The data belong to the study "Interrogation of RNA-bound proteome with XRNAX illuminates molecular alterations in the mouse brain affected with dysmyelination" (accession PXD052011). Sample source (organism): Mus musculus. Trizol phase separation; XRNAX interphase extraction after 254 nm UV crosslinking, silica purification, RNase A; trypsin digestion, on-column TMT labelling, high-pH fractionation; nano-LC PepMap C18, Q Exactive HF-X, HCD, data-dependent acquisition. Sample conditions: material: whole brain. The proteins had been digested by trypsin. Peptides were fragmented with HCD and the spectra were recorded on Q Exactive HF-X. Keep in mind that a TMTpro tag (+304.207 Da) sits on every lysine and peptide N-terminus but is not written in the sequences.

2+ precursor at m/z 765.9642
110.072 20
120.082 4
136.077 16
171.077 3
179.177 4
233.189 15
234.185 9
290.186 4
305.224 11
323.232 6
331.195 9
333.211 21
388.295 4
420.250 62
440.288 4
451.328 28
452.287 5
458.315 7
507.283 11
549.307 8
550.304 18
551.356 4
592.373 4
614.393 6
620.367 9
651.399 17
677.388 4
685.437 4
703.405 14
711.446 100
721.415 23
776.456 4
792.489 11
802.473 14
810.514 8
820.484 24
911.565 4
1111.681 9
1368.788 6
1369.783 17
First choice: N[Deamidated]SITVPYK (0.99)
Calculated mass: 1529.8950 Da
Matched intensity: 62%
Bond coverage: 7 of 7
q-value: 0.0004
Residues whose order the peaks leave open: none
Fragment matches: 451.33 [y1], 614.39 [y2], 711.45 [y3], 810.51 [y4], 911.57 [y5], 1111.68 [y7], 420.25 [b1], 507.28 [b2], 620.37 [b3], 721.42 [b4], 820.48 [b5], 703.41 [b4-H2O], 802.47 [b5-H2O], 592.37 [a3], 792.49 [a5], 136.08 [imm. Y]